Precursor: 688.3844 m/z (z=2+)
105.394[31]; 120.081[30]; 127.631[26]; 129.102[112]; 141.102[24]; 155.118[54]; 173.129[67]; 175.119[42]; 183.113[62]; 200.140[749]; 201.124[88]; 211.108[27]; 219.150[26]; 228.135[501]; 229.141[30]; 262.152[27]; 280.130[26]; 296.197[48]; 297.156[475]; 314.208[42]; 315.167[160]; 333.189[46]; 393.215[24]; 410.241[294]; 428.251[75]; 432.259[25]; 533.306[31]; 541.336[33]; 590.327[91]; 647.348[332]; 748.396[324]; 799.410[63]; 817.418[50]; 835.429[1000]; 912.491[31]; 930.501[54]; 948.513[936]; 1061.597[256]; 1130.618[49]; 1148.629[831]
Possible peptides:
* NISILSTGGTVASR, 99%
Modified residues: none
Elemental formula: C57H102N18O21
Matched intensity: 94%
Backbone bonds with an ion: 12 of 13
Protein match: Glutamyl-tRNA(Gln) amidotransferase subunit D (gatD, P61400)
Residues: 75-88
Neutral mass: 1374.754 Da
Peak identities:
m/z 175.12: y1
m/z 262.15: y2
m/z 333.19: y3
m/z 432.26: y4
m/z 533.31: y5
m/z 590.33: y6
m/z 647.35: y7
m/z 748.40: y8
m/z 835.43: y9
m/z 948.51: y10
m/z 1061.60: y11
m/z 1148.63: y12
m/z 228.14: b2
m/z 315.17: b3
m/z 428.25: b4
m/z 541.34: b5
m/z 817.42: y9-H2O
m/z 930.50: y10-H2O
m/z 1130.62: y12-H2O
m/z 211.11: b2-NH3
m/z 297.16: b3-H2O
m/z 410.24: b4-H2O
m/z 200.14: a2
m/z 173.13: int. IS-CO
m/z 183.11: int. IS-H2O
m/z 201.12: int. IS
m/z 296.20: int. ISI-H2O
m/z 314.21: int. ISI
m/z 229.14: b2 13C

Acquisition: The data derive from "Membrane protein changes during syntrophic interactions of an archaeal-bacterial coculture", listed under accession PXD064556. The study's record names Nitratidesulfovibrio vulgaris str. Hildenborough and Methanococcus maripaludis S2. The sample: treatment: monoculture; material: whole cells; medium: CCMA medium, anaerobic, 37 °C; time: stationary phase. Enzymatic digestion was performed using trypsin. Measured on Orbitrap Exploris 480 (HCD).